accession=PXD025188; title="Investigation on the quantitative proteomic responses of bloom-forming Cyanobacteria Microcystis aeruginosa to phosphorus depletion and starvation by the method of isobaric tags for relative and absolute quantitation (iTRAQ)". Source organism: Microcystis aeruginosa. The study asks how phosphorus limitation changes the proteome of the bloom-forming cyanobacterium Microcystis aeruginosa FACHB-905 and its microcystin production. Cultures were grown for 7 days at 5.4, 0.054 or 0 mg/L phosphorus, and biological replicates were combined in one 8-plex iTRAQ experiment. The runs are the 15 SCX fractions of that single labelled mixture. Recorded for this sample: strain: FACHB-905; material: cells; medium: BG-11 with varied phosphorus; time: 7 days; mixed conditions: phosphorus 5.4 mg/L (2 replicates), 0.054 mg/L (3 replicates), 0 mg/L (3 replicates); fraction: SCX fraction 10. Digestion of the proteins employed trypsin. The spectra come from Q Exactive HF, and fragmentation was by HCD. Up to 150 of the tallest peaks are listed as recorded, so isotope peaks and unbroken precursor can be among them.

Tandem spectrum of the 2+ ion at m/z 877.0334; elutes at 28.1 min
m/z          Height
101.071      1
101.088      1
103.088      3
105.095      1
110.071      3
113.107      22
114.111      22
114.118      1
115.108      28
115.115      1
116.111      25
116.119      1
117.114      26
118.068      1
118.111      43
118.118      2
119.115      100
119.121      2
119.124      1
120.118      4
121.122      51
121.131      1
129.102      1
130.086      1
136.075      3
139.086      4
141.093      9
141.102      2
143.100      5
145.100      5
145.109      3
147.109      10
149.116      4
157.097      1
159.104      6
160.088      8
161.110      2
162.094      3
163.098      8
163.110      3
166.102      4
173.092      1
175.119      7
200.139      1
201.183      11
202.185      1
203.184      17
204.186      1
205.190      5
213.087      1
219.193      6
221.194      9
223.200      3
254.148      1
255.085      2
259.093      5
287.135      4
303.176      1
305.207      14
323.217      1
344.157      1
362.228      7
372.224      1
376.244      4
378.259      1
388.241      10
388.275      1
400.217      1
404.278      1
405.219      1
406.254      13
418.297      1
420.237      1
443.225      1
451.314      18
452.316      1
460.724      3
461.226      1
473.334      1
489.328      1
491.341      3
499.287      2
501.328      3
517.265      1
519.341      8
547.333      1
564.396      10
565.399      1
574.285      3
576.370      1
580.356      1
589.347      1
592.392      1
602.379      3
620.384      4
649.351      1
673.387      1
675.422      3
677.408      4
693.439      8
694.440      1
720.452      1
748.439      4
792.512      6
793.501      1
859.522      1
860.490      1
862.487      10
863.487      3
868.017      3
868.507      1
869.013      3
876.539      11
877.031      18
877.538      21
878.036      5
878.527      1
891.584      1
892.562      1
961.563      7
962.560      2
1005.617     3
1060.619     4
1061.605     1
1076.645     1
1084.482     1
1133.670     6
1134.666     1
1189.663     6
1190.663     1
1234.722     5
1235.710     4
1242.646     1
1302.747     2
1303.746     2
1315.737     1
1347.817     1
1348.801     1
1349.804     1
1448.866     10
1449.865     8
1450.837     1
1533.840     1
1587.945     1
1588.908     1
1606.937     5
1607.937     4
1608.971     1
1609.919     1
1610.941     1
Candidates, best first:
#1 (itraq8)-TLTGANVVELK(itraq8) (secure, 99%)
PTMs: an iTRAQ 8-plex tag on the N-terminus and an iTRAQ 8-plex tag on K11
Error: -4.8 ppm
Share of listed intensity explained: 64%
Bonds covered: 10 of 10
Neutral mass: 1752.052 Da
Residues whose order the peaks leave open: none
Fragment annotation: 451.31 [y_1 +K(itraq8)] | 564.40 [y_2 +L] | 693.44 [y_3 +E] | 792.51 [y_4 +V] | 891.58 [y_5 +V] | 1005.62 [y_6 +N] | 1076.65 [y_7 +A] | 1133.67 [y_8 +G] | 1234.72 [y_9 +T] | 1347.82 [y_10 +L] | 406.25 [b_1 +(itraq8)-T] | 519.34 [b_2 +L] | 620.38 [b_3 +T] | 677.41 [b_4 +G] | 748.44 [b_5 +A] | 862.49 [b_6 +N] | 961.56 [b_7 +V] | 1060.62 [b_8 +V] | 1189.66 [b_9 +E] | 1302.75 [b_10 +L] | 675.42 [y_3-18] | 501.33 [b_2-18] | 602.38 [b_3-18] | 378.26 [a_1] | 491.34 [a_2] | 592.39 [a_3] | 720.45 [a_5] | 868.02 [p-18^2] | 868.51 [p-17^2] | 877.03 [p^2] | 344.16 [internal-TGAN] | 113.11 [reporter ion] | 114.11 [reporter ion] | 114.12 [reporter ion] | 115.11 [reporter ion] | 115.12 [reporter ion] | 116.11 [reporter ion] | 116.12 [reporter ion] | 117.11 [reporter ion] | 118.11 [reporter ion] | 118.12 [reporter ion] | 119.12 [reporter ion] | 119.12 [reporter ion] | 120.12 [reporter ion] | 121.12 [reporter ion] | 452.32 [y_1 iso1] | 565.40 [y_2 iso1] | 694.44 [y_3 iso1] | 863.49 [b_6 iso1] | 877.54 [p^2 iso1] | 878.04 [p^2 iso2] | 962.56 [b_7 iso1] | 1134.67 [y_8 iso1] | 1190.66 [b_9 iso1] | 1303.75 [b_10 iso1]